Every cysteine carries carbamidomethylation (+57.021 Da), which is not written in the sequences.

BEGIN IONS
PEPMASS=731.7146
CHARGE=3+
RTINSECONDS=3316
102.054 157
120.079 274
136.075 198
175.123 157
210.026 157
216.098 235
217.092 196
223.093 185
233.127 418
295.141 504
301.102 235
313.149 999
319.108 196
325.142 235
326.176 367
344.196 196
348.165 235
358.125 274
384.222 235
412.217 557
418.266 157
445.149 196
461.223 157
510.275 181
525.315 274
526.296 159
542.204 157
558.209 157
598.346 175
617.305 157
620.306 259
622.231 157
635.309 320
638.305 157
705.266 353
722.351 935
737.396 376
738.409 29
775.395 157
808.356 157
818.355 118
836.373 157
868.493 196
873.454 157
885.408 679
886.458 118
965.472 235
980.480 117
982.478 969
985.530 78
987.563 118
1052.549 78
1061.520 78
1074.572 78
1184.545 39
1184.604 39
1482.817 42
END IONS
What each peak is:
ion	m/z
imm. F	120.079
imm. Y	136.075
internal PSQ-H2O	295.141
internal PSQ	313.149
internal CGT	319.108
b3	326.176
internal PSQV	412.217
y4	418.266
y6-H2O	617.305
b6-H2O	620.306
internal PYSGCG	622.231
y6	635.309
b6	638.305
y7	722.351
b7	737.396
y8	885.408
y9	982.478
Candidate: [-17.0265]-QITPSQVIFTIPYSGCGTIK - 90%
PTMs: cyclisation to pyroglutamate on the N-terminus
Error: +1.5 ppm
Intensity explained: 52%
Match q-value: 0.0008
From protein: Scavenger receptor cysteine-rich domain-containing protein DMBT1 (Dmbt1, Q95218)
Location: 1349-1368
Species: Oryctolagus cuniculus
Observed mass: 2192.122 Da

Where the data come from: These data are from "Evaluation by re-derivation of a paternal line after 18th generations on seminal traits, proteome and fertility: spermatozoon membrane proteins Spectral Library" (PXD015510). The sample was taken from Oryctolagus cuniculus cuniculus. Sample conditions: strain: paternal line R; material: spermatozoa. The digesting enzyme was trypsin. The data come from TripleTOF 5600.